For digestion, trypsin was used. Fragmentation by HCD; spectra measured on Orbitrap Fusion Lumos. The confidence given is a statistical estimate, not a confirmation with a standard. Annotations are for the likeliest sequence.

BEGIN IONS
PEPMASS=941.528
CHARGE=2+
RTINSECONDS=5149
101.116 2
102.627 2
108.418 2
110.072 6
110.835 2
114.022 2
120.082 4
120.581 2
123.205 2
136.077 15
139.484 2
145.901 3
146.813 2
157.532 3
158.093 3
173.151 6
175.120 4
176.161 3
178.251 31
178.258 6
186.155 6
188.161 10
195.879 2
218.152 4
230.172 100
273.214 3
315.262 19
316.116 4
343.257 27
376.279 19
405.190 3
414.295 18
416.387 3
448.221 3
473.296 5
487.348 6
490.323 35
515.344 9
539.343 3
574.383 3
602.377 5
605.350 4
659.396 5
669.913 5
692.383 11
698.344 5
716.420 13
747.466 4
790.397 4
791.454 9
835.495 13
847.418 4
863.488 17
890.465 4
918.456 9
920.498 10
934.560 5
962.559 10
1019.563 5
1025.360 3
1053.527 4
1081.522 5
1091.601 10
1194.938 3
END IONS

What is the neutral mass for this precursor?
1881.041 Da, obtained as 2 × (m/z − 1.00728).

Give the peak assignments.
mz,ion
376.279,y1 +K[TMT6plex]
490.323,y2 +N
605.350,y3 +D
692.383,y4 +S
791.454,y5 +V
920.498,y6 +E
1019.563,y7 +V
343.257,b1 +[TMT6plex]-I
414.295,b2 +A
515.344,b3 +T
602.377,b4 +S
659.396,b5 +G
716.420,b6 +G
863.488,b7 +F
962.559,b8 +V
1091.601,b9 +E
473.296,y2-NH3
315.262,a1
487.348,a3
574.383,a4
835.495,a7
934.560,a8
120.082,imm F
230.172,cleaved tag

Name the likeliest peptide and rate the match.
[TMT6plex]-IATSGGFVEVSDNK[TMT6plex] (0.99)

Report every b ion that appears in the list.
b1, b2, b3, b4, b5, b6, b7, b8 and b9.